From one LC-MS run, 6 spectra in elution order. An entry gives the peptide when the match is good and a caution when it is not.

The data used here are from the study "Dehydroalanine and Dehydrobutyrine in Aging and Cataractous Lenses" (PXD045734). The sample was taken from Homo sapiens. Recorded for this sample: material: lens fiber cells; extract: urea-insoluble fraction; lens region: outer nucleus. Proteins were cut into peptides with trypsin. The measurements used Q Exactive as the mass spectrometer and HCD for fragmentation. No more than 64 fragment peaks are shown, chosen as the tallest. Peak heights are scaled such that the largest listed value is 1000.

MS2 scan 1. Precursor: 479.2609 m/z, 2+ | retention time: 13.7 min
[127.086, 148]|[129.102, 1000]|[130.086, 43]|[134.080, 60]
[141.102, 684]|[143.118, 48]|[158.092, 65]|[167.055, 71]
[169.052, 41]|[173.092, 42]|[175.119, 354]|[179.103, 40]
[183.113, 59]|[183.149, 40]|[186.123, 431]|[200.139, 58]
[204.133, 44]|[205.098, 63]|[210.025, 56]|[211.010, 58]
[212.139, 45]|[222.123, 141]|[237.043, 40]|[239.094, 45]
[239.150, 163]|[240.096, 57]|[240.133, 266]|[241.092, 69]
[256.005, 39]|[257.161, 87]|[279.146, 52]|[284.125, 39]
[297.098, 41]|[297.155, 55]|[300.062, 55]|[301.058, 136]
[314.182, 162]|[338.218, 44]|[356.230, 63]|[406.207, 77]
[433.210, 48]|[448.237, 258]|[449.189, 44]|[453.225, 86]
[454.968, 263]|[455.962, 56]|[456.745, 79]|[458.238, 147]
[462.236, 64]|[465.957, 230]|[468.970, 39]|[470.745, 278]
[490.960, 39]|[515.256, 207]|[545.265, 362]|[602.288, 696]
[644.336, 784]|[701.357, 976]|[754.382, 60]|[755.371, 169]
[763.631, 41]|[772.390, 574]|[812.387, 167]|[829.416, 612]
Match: KQVSGPE[+57.0215]R [fair]
Peaks accounted for:
[127.086, 148] ?|[129.102, 1000] ?|[130.086, 43] ?|[134.080, 60] ?
[141.102, 684] ?|[143.118, 48] ?|[158.092, 65] y_1-NH3+|[167.055, 71] ?
[169.052, 41] ?|[173.092, 42] ?|[175.119, 354] y_1+|[179.103, 40] ?
[183.113, 59] ?|[183.149, 40] ?|[186.123, 431] ?|[200.139, 58] ?
[204.133, 44] ?|[205.098, 63] ?|[210.025, 56] ?|[211.010, 58] ?
[212.139, 45] ?|[222.123, 141] ?|[237.043, 40] ?|[239.094, 45] ?
[239.150, 163] b_2-H2O+|[240.096, 57] ?|[240.133, 266] b_2-NH3+|[241.092, 69] ?
[256.005, 39] ?|[257.161, 87] b_2+|[279.146, 52] ?|[284.125, 39] ?
[297.098, 41] ?|[297.155, 55] ?|[300.062, 55] ?|[301.058, 136] ?
[314.182, 162] ?|[338.218, 44] b_3-H2O+|[356.230, 63] b_3+|[406.207, 77] y_7-H2O++
[433.210, 48] ?|[448.237, 258] ?|[449.189, 44] ?|[453.225, 86] ?
[454.968, 263] ?|[455.962, 56] ?|[456.745, 79] ?|[458.238, 147] y_3+
[462.236, 64] ?|[465.957, 230] ?|[468.970, 39] ?|[470.745, 278] precursor-NH3++
[490.960, 39] ?|[515.256, 207] y_4+|[545.265, 362] ?|[602.288, 696] y_5+
[644.336, 784] ?|[701.357, 976] y_6+|[754.382, 60] ?|[755.371, 169] ?
[763.631, 41] ?|[772.390, 574] ?|[812.387, 167] y_7-NH3+|[829.416, 612] y_7+

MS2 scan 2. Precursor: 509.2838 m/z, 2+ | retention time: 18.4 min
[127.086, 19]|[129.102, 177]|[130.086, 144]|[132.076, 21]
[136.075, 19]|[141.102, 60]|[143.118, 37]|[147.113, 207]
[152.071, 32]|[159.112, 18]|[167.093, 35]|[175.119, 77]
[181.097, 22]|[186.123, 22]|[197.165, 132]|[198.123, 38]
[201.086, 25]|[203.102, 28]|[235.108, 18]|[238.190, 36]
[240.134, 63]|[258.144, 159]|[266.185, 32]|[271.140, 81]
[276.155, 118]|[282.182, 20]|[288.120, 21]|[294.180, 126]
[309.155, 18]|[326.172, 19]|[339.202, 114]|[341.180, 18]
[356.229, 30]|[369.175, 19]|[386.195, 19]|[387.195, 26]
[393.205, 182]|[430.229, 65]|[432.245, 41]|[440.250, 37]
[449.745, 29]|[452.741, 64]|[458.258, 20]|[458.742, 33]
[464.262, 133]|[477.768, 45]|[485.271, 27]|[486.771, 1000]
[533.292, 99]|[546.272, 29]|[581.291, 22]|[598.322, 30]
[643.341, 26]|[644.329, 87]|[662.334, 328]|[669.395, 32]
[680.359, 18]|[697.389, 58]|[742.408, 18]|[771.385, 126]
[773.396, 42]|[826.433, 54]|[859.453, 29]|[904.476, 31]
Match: NLKETGVEK [good]
Explained intensity: 34%
Order not fixed by the main ion series: N1-K3
Peaks accounted for:
[127.086, 19] ?|[129.102, 177] y_1-H2O+|[130.086, 144] y_1-NH3+|[132.076, 21] ?
[136.075, 19] ?|[141.102, 60] ?|[143.118, 37] ?|[147.113, 207] y_1+
[152.071, 32] ?|[159.112, 18] ?|[167.093, 35] ?|[175.119, 77] ?
[181.097, 22] ?|[186.123, 22] ?|[197.165, 132] ?|[198.123, 38] ?
[201.086, 25] ?|[203.102, 28] ?|[235.108, 18] ?|[238.190, 36] ?
[240.134, 63] ?|[258.144, 159] y_2-H2O+|[266.185, 32] ?|[271.140, 81] ?
[276.155, 118] y_2+|[282.182, 20] ?|[288.120, 21] int(ETG)|[294.180, 126] ?
[309.155, 18] ?|[326.172, 19] ?|[339.202, 114] b_3-NH3+|[341.180, 18] ?
[356.229, 30] b_3+|[369.175, 19] ?|[386.195, 19] ?|[387.195, 26] ?
[393.205, 182] ?|[430.229, 65] ?|[432.245, 41] y_4+|[440.250, 37] ?
[449.745, 29] ?|[452.741, 64] ?|[458.258, 20] ?|[458.742, 33] ?
[464.262, 133] ?|[477.768, 45] ?|[485.271, 27] b_4+|[486.771, 1000] ?
[533.292, 99] y_5+|[546.272, 29] ?|[581.291, 22] ?|[598.322, 30] ?
[643.341, 26] b_6+|[644.329, 87] y_6-H2O+|[662.334, 328] y_6+|[669.395, 32] ?
[680.359, 18] ?|[697.389, 58] ?|[742.408, 18] b_7+|[771.385, 126] ?
[773.396, 42] y_7-NH3+|[826.433, 54] ?|[859.453, 29] ?|[904.476, 31] ?

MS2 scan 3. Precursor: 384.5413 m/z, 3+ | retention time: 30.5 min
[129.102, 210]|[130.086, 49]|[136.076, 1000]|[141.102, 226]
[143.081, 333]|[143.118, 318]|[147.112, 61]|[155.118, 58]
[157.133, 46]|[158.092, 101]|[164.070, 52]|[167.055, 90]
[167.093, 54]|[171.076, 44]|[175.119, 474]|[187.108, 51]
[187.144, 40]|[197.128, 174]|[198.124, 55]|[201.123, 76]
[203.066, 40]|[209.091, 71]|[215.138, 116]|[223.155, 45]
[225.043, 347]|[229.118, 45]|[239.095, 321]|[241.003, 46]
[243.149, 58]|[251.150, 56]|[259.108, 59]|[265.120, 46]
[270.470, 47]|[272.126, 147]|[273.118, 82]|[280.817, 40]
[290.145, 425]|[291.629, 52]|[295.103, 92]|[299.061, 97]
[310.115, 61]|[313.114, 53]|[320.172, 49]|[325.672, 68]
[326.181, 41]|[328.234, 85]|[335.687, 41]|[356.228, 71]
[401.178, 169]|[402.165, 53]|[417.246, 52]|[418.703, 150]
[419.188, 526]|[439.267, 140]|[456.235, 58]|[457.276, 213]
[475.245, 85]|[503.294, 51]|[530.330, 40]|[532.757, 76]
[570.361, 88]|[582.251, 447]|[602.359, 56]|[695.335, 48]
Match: [+57.0215]-GKITLYEDR [fair] / GK[+57.0215]ITLYEDR [speculative]
Same sequence; the site is what is uncertain.
Peaks accounted for (top candidate):
[129.102, 210] ?|[130.086, 49] ?|[136.076, 1000] immonium Y|[141.102, 226] ?
[143.081, 333] ?|[143.118, 318] ?|[147.112, 61] ?|[155.118, 58] ?
[157.133, 46] ?|[158.092, 101] y_1-NH3+|[164.070, 52] ?|[167.055, 90] ?
[167.093, 54] ?|[171.076, 44] ?|[175.119, 474] y_1+|[187.108, 51] ?
[187.144, 40] int(IT-CO)|[197.128, 174] int(IT-H2O)|[198.124, 55] ?|[201.123, 76] ?
[203.066, 40] ?|[209.091, 71] ?|[215.138, 116] int(IT)|[223.155, 45] ?
[225.043, 347] ?|[229.118, 45] ?|[239.095, 321] ?|[241.003, 46] ?
[243.149, 58] ?|[251.150, 56] ?|[259.108, 59] ?|[265.120, 46] ?
[270.470, 47] ?|[272.126, 147] ?|[273.118, 82] y_2-NH3+|[280.817, 40] ?
[290.145, 425] y_2+|[291.629, 52] y_4++|[295.103, 92] ?|[299.061, 97] ?
[310.115, 61] ?|[313.114, 53] ?|[320.172, 49] ?|[325.672, 68] ?
[326.181, 41] ?|[328.234, 85] a_3+|[335.687, 41] ?|[356.228, 71] b_3+
[401.178, 169] y_3-H2O+|[402.165, 53] y_3-NH3+|[417.246, 52] ?|[418.703, 150] ?
[419.188, 526] y_3+|[439.267, 140] b_4-H2O+|[456.235, 58] ?|[457.276, 213] b_4+
[475.245, 85] ?|[503.294, 51] ?|[530.330, 40] ?|[532.757, 76] ?
[570.361, 88] b_5+|[582.251, 447] y_4+|[602.359, 56] ?|[695.335, 48] y_5+

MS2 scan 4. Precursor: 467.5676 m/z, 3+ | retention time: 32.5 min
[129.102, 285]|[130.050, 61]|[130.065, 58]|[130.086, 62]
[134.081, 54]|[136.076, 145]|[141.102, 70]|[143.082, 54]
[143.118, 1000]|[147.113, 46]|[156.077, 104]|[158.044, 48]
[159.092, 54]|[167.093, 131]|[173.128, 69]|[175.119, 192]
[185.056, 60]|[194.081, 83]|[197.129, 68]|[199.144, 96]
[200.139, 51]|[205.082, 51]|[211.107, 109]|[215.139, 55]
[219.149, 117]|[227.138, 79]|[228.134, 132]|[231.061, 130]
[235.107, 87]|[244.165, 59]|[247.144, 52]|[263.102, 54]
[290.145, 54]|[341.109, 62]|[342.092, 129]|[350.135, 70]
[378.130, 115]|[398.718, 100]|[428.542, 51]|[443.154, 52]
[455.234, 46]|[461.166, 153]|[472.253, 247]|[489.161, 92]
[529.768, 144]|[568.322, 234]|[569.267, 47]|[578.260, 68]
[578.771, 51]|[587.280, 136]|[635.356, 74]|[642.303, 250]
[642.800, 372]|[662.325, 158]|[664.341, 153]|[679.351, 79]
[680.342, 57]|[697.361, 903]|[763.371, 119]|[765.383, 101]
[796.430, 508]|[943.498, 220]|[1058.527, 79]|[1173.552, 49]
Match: TM[+15.9949]ENLVELH[+57.0215]NK [fair]
Peaks accounted for:
[129.102, 285] y_1-H2O+|[130.050, 61] ?|[130.065, 58] ?|[130.086, 62] y_1-NH3+
[134.081, 54] ?|[136.076, 145] ?|[141.102, 70] ?|[143.082, 54] ?
[143.118, 1000] ?|[147.113, 46] y_1+|[156.077, 104] ?|[158.044, 48] ?
[159.092, 54] ?|[167.093, 131] ?|[173.128, 69] ?|[175.119, 192] ?
[185.056, 60] ?|[194.081, 83] ?|[197.129, 68] ?|[199.144, 96] ?
[200.139, 51] ?|[205.082, 51] ?|[211.107, 109] ?|[215.139, 55] ?
[219.149, 117] ?|[227.138, 79] ?|[228.134, 132] ?|[231.061, 130] ?
[235.107, 87] ?|[244.165, 59] ?|[247.144, 52] ?|[263.102, 54] ?
[290.145, 54] ?|[341.109, 62] ?|[342.092, 129] ?|[350.135, 70] a_3+
[378.130, 115] b_3+|[398.718, 100] y_6++|[428.542, 51] ?|[443.154, 52] ?
[455.234, 46] y_3+|[461.166, 153] ?|[472.253, 247] ?|[489.161, 92] ?
[529.768, 144] ?|[568.322, 234] y_4+|[569.267, 47] ?|[578.260, 68] ?
[578.771, 51] ?|[587.280, 136] ?|[635.356, 74] ?|[642.303, 250] ?
[642.800, 372] ?|[662.325, 158] ?|[664.341, 153] ?|[679.351, 79] y_5-H2O+
[680.342, 57] y_5-NH3+|[697.361, 903] y_5+|[763.371, 119] ?|[765.383, 101] ?
[796.430, 508] y_6+|[943.498, 220] ?|[1058.527, 79] ?|[1173.552, 49] ?

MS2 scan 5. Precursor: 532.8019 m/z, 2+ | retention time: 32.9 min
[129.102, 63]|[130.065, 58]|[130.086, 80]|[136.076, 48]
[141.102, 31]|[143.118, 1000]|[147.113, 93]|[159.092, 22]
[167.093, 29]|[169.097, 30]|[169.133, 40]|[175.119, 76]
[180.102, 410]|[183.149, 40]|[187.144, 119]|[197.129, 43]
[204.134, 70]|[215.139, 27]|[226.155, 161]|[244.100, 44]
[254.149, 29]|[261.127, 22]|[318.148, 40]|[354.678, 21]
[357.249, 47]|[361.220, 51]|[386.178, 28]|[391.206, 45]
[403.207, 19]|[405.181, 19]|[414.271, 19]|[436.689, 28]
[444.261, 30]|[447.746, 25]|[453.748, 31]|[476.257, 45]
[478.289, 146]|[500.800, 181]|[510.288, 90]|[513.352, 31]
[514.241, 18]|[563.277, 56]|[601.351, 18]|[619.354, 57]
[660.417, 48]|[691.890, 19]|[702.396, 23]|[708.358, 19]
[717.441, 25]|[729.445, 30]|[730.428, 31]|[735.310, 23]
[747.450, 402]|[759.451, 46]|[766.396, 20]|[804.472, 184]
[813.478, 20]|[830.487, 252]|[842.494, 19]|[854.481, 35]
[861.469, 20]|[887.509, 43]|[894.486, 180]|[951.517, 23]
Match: [+57.0215]-LM[+15.9949]SFRPIK [fair]
Peaks accounted for:
[129.102, 63] y_1-H2O+|[130.065, 58] ?|[130.086, 80] y_1-NH3+|[136.076, 48] ?
[141.102, 31] ?|[143.118, 1000] a_1+|[147.113, 93] y_1+|[159.092, 22] ?
[167.093, 29] ?|[169.097, 30] ?|[169.133, 40] ?|[175.119, 76] ?
[180.102, 410] ?|[183.149, 40] ?|[187.144, 119] ?|[197.129, 43] ?
[204.134, 70] ?|[215.139, 27] ?|[226.155, 161] ?|[244.100, 44] ?
[254.149, 29] b_2-CH4SO+|[261.127, 22] ?|[318.148, 40] b_2+|[354.678, 21] b_5++
[357.249, 47] y_3+|[361.220, 51] ?|[386.178, 28] ?|[391.206, 45] int(SFR)
[403.207, 19] b_6++|[405.181, 19] b_3+|[414.271, 19] ?|[436.689, 28] ?
[444.261, 30] ?|[447.746, 25] y_7++|[453.748, 31] ?|[476.257, 45] ?
[478.289, 146] ?|[500.800, 181] precursor-CH4SO++|[510.288, 90] ?|[513.352, 31] y_4+
[514.241, 18] ?|[563.277, 56] ?|[601.351, 18] ?|[619.354, 57] ?
[660.417, 48] y_5+|[691.890, 19] ?|[702.396, 23] ?|[708.358, 19] ?
[717.441, 25] ?|[729.445, 30] y_6-H2O+|[730.428, 31] y_6-NH3+|[735.310, 23] ?
[747.450, 402] y_6+|[759.451, 46] ?|[766.396, 20] ?|[804.472, 184] ?
[813.478, 20] ?|[830.487, 252] y_7-CH4SO+|[842.494, 19] ?|[854.481, 35] ?
[861.469, 20] ?|[887.509, 43] ?|[894.486, 180] y_7+|[951.517, 23] ?

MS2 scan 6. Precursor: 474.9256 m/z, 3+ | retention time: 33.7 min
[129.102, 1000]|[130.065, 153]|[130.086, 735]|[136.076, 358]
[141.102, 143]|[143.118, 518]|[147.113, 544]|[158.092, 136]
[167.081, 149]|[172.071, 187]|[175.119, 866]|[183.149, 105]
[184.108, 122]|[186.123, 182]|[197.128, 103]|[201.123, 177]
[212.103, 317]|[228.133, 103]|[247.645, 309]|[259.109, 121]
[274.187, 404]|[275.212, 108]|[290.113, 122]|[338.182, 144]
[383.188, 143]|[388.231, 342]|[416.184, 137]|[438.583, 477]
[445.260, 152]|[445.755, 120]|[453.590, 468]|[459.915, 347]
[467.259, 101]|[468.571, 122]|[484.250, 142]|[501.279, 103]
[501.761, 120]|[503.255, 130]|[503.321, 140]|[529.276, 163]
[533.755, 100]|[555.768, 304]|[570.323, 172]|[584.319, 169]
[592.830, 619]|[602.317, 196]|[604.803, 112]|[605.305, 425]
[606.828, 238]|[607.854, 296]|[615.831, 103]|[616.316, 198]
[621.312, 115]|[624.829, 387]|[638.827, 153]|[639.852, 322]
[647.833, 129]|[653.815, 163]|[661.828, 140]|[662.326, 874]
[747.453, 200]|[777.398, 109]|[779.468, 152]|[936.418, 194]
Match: [+57.0215]-SDRLM[+15.9949]SFRPIK [speculative]
Peaks accounted for:
[129.102, 1000] y_1-H2O+|[130.065, 153] ?|[130.086, 735] y_1-NH3+|[136.076, 358] ?
[141.102, 143] ?|[143.118, 518] ?|[147.113, 544] y_1+|[158.092, 136] ?
[167.081, 149] ?|[172.071, 187] ?|[175.119, 866] ?|[183.149, 105] ?
[184.108, 122] ?|[186.123, 182] ?|[197.128, 103] ?|[201.123, 177] ?
[212.103, 317] ?|[228.133, 103] ?|[247.645, 309] ?|[259.109, 121] ?
[274.187, 404] ?|[275.212, 108] ?|[290.113, 122] ?|[338.182, 144] ?
[383.188, 143] ?|[388.231, 342] ?|[416.184, 137] b_3+|[438.583, 477] ?
[445.260, 152] ?|[445.755, 120] ?|[453.590, 468] precursor-CH4SO+++|[459.915, 347] ?
[467.259, 101] ?|[468.571, 122] ?|[484.250, 142] ?|[501.279, 103] a_4+
[501.761, 120] ?|[503.255, 130] ?|[503.321, 140] ?|[529.276, 163] b_4+
[533.755, 100] b_8++|[555.768, 304] ?|[570.323, 172] ?|[584.319, 169] ?
[592.830, 619] ?|[602.317, 196] ?|[604.803, 112] ?|[605.305, 425] ?
[606.828, 238] ?|[607.854, 296] y_10-CH4SO++|[615.831, 103] ?|[616.316, 198] ?
[621.312, 115] ?|[624.829, 387] ?|[638.827, 153] b_10++|[639.852, 322] y_10++
[647.833, 129] ?|[653.815, 163] ?|[661.828, 140] ?|[662.326, 874] ?
[747.453, 200] y_6+|[777.398, 109] ?|[779.468, 152] ?|[936.418, 194] ?